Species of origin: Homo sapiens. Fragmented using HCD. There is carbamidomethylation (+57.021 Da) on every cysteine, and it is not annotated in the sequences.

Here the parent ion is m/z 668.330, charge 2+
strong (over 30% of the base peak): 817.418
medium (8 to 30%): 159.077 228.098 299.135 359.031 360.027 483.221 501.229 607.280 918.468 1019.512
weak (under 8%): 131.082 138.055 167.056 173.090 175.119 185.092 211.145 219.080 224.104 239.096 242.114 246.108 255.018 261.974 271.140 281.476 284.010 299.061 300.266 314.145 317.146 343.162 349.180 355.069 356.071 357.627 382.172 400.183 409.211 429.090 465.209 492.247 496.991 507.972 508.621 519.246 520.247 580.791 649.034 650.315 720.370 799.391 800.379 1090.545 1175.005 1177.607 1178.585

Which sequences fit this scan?
SASATTPLSGNSSR (prob. 0.99)

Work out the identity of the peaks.
131.082 = a2 | 159.077 = b2 | 173.090 = AT internal | 175.119 = y1 | 211.145 = PL internal | 228.098 = b3-H2O | 246.108 = b3 | 299.135 = b4-H2O | 317.146 = b4 | 349.180 = y3 | 400.183 = b5-H2O | 409.211 = y8++ | 501.229 = b6-H2O | 519.246 = b6 | 520.247 = y5 | 607.280 = y6 | 720.370 = y7 | 800.379 = y8-NH3 | 817.418 = y8 | 918.468 = y9 | 1019.512 = y10 | 1090.545 = y11

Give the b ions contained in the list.
b2, b3, b4 and b6.

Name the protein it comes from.
Leucine-rich repeat flightless-interacting protein 2 (LRRFIP2, Q9Y608), residues 312 to 325.